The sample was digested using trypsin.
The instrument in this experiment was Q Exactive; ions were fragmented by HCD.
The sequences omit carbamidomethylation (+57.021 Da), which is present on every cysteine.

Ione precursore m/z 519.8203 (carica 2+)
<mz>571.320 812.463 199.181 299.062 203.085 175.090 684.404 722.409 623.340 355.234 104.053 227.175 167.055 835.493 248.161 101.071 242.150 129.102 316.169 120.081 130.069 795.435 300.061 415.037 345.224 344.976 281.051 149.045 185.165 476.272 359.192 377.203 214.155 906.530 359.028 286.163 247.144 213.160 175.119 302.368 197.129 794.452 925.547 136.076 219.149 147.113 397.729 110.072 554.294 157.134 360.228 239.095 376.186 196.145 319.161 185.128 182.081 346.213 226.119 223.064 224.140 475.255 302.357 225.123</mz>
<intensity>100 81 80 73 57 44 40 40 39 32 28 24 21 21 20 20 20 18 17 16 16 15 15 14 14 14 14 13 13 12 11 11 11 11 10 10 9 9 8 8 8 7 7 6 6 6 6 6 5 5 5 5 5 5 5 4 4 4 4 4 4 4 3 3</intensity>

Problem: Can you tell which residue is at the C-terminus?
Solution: Residue: arginine (R).

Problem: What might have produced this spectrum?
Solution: IIQLPEGLR (confidence 99%)

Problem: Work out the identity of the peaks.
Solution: 175.119: y1, 345.224: y3, 571.320: y5, 286.163: y5^2, 684.404: y6, 812.463: y7, 925.547: y8, 227.175: b2, 355.234: b3, 554.294: y5-NH3, 794.452: y7-H2O, 795.435: y7-NH3, 397.729: y7-H2O^2, 199.181: a2, 101.071: immonium Q
Likely co-fragmented peptide: MAIVFVETK [z=2] - 147.113: y1, 203.085: b2, 248.161: y2, 316.169: b3, 377.203: y3, 476.272: y4, 623.340: y5, 722.409: y6, 835.493: y7, 906.530: y8